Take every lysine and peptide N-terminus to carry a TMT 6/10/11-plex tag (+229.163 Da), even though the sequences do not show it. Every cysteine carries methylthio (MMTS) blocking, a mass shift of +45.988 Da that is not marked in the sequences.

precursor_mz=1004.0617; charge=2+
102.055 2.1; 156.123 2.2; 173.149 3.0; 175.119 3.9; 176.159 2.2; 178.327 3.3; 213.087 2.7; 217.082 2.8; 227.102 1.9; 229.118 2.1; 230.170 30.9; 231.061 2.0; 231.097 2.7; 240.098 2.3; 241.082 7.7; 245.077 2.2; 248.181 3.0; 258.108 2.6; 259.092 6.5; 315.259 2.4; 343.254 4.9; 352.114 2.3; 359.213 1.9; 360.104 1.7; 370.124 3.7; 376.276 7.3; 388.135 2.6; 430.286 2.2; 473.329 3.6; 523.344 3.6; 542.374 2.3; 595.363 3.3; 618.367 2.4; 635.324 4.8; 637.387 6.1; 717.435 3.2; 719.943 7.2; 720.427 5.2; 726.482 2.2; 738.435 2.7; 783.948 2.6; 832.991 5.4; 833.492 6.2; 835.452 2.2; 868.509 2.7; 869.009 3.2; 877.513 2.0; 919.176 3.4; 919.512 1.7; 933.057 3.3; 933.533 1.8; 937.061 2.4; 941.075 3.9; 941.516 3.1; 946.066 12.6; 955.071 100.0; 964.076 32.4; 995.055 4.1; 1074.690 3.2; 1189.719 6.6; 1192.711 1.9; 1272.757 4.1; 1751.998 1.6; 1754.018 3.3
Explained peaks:
- 376.276: y_1 +K
- 523.344: y_2 +F
- 637.387: y_3 +N
- 343.254: b_1 +L
- 430.286: b_2 +S
- 618.367: b_4 +ST
- 717.435: b_5 +V
- 1074.690: b_6 +K
- 1189.719: b_7 +D
- 595.363: b_7++
- 720.427: y_4-H3PO4
- 835.452: y_5-H3PO4
- 1192.711: y_6-H3PO4
- 783.948: y_10-H3PO4++
- 1272.757: b_8-H3PO4
- 315.259: a_1
- 955.071: prec-H3PO4++
- 995.055: prec-H2O++
- 230.170: cleaved tag
Likeliest peptide: LSSTVKDT[Phospho]NFK
Probability correct: 0.99
PTMs: phosphorylation on T8 | Chemical formula: C78[13C]12H151N17[15N]3O28P | Mass error: +1.5 ppm | Intensity explained: 52% | Bond coverage: 9 of 10 | Protein's organism: Mus musculus | Precursor neutral mass: 2006.109 Da

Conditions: The biological material was derived from Mus musculus. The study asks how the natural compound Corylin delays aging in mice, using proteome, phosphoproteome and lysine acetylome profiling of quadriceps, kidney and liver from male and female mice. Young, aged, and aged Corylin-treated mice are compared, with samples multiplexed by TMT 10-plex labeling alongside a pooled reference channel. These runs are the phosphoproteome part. Experimental condition: strain: C57BL/6J; material: quadriceps muscle; extract: TiO2 phosphopeptide enrichment (acetyl-lysine flow-through); sex: male; mixed groups: young, aged, aged + Corylin, pooled reference. The digest was prepared with trypsin. Spectrometer: Orbitrap Fusion Lumos.